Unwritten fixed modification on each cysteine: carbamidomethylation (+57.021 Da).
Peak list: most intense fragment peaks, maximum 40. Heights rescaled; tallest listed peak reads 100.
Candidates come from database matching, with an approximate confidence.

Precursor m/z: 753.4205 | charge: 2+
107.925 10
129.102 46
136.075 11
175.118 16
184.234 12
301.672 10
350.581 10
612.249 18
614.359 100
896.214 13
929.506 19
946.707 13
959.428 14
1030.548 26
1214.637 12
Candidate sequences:
  KYALTSIDPGATIR [0.90]
Mods: none
Elemental formula: C67H112N18O21
Calculated mass: 1504.8249 Da
Matched intensity: 52%
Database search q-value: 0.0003
From protein: Xylulose 5-phosphate/Fructose 6-phosphate phosphoketolase N-terminal domain-containing protein (ASPBRDRAFT_137379, A0A1L9U589)
Protein's organism: Aspergillus brasiliensis
Precursor neutral mass: 1504.826 Da
Residues the ladder does not order: K1-L4, S6-D8, P9-I13
Fragment annotation:
136.075: Y immonium
175.118: y1
614.359: y6
929.506: y9
1030.548: y10

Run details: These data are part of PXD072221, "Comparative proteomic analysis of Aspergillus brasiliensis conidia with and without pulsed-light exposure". The sample comes from Aspergillus brasiliensis CBS 101740. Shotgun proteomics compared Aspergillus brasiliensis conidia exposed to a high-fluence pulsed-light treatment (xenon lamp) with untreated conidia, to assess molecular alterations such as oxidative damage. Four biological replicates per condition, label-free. The proteins were cleaved with trypsin. Instrument = Q Exactive HF.